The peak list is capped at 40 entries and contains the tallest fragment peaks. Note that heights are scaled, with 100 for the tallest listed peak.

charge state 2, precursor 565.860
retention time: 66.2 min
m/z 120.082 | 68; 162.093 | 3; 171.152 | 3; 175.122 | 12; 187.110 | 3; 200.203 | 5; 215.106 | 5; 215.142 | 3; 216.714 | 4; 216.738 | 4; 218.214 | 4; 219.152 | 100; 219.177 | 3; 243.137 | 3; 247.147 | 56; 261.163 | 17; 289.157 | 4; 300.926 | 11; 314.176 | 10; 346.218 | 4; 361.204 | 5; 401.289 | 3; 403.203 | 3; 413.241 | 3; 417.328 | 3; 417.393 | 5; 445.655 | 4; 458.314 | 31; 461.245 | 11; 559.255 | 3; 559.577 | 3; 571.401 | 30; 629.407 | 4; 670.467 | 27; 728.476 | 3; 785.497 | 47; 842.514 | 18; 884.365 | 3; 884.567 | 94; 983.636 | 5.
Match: FVVDVLGLLR
Confidence: 99%
Monoisotopic mass: 1129.6859 Da
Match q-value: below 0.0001
Labelled peaks: 120.082 F immonium; 175.122 y1+; 187.110 int VD-CO; 215.106 int VD; 219.152 a2+; 247.147 b2+; 314.176 int VVD; 346.218 b3+; 401.289 y3+; 413.241 int VVDV; 458.314 y4+; 461.245 b4+; 571.401 y5+; 670.467 y6+; 785.497 y7+; 884.567 y8+; 983.636 y9+

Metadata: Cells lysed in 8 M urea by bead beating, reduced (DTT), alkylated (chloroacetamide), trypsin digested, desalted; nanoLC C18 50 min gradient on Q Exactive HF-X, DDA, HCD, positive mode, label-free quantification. Recorded for this sample: material: bacterial cells; medium: meat simulation medium; time: exponential growth phase. The peptides come from proteins digested with trypsin. MS/MS on Q Exactive HF-X, fragmentation by HCD.